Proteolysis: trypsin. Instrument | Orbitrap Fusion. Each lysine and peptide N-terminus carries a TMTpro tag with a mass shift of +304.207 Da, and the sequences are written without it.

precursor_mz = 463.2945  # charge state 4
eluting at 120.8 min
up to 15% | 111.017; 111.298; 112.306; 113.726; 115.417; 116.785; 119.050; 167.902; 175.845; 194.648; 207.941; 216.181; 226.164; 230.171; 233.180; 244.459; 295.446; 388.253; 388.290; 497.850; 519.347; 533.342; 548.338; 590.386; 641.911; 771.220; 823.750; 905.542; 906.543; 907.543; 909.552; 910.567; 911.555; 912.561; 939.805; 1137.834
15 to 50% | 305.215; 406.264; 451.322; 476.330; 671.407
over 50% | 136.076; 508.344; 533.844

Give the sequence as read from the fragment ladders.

The precursor ion at m/z 463.2945 carries charge 4+, so its neutral mass is 1849.149 Da.

We read the y series from the C-terminus, starting from water plus a proton (19.018):
y1 451.322: +432.304 = K(+304.21)
y2 508.344: +57.022 = G
y3 671.407: +163.063 = Y
Intact peptide (MH+) less the final y ion: 1178.75 = an unread stretch

We read the b series from the N-terminus, starting from a proton (1.007):
b1 406.264: +405.257 = T with the terminal +304.21
b2 519.347: +113.083 = L/I

The complement of y 671.407 lies 660.41 from b 519.347: an unread stretch

Result: TL<660.41>YGK, incomplete where a mass is shown. Read L as L or I.

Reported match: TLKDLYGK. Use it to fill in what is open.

660.41 = K[TMTpro]DL (calculated 660.413)
Its calculated mass is 1849.149 Da, and the precursor gives 1849.149.

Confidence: 99%
Peak identities: 136.076 is imm(Y), 226.164 is y1^2+, 305.215 is intact tag, 406.264 is b1, 451.322 is y1, 476.330 is b3^2+, 508.344 is y2, 519.347 is b2, 533.844 is b4^2+, 548.338 is int. KD, 590.386 is b5^2+, 671.407 is y3